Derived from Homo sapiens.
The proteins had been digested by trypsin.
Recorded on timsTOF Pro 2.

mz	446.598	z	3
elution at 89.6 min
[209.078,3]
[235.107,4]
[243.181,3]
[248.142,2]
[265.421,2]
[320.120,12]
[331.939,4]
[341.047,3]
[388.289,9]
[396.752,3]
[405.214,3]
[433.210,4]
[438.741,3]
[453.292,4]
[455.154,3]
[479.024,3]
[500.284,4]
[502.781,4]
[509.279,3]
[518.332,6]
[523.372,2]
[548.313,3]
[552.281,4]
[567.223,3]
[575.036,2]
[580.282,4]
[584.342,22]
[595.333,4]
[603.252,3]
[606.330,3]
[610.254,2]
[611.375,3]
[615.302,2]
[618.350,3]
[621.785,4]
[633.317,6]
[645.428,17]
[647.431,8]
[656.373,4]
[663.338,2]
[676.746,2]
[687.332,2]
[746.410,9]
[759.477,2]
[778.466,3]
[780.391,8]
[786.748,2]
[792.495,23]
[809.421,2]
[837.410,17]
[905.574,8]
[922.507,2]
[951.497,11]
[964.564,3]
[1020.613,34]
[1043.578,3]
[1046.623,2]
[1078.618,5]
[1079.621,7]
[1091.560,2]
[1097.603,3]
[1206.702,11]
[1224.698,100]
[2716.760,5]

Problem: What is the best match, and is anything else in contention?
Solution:
1. LGFDLFKELKK (confidence 99%)

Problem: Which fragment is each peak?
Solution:
  388.289 y3
  396.752 y6²⁺
  405.214 a4
  433.210 b4
  453.292 y7²⁺
  584.342 y9²⁺
  645.428 y5
  792.495 y6
  905.574 y7
  1020.613 y8
  1206.702 y10-H2O
  1224.698 y10

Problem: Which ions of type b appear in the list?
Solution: b4.

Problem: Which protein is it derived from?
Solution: Serpin B13 (SERPINB13, Q9UIV8), residues 11 to 21.